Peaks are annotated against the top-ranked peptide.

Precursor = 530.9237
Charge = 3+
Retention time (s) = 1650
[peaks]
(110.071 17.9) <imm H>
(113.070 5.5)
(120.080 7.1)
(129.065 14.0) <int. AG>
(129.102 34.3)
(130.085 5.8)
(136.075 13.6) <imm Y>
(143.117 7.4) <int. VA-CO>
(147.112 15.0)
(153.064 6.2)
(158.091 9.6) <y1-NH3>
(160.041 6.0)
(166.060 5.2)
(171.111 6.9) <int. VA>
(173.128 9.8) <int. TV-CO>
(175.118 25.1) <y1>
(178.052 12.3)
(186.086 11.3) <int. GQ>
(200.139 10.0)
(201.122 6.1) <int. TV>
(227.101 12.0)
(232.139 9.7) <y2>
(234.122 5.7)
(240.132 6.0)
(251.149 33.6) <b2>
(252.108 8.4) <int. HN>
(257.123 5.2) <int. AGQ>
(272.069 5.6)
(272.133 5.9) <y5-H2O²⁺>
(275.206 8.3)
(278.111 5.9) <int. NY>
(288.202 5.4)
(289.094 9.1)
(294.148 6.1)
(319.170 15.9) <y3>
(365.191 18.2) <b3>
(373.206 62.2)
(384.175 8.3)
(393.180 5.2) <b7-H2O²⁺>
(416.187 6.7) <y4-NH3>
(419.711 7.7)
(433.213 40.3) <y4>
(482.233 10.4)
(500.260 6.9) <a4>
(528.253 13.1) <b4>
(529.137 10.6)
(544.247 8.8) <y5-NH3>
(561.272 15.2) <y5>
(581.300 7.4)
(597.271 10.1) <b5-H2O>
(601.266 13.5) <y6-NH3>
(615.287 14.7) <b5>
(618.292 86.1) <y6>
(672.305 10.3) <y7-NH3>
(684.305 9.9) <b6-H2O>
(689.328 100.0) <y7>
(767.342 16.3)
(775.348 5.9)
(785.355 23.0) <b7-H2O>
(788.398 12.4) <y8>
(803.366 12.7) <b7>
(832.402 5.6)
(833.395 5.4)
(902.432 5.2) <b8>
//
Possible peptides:
- LHNYSSTVAGQNSGR (99%)
Mass error: -3.4 ppm
Cleavages seen: 12 of 14
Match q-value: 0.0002
Residues the ladder does not order: L1-H2, S6-T7

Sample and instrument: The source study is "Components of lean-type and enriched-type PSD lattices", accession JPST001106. Sample conditions: organism: Rattus norvegicus. Protease: trypsin. Mass spectrometer: Q Exactive. Fragmentation method: HCD.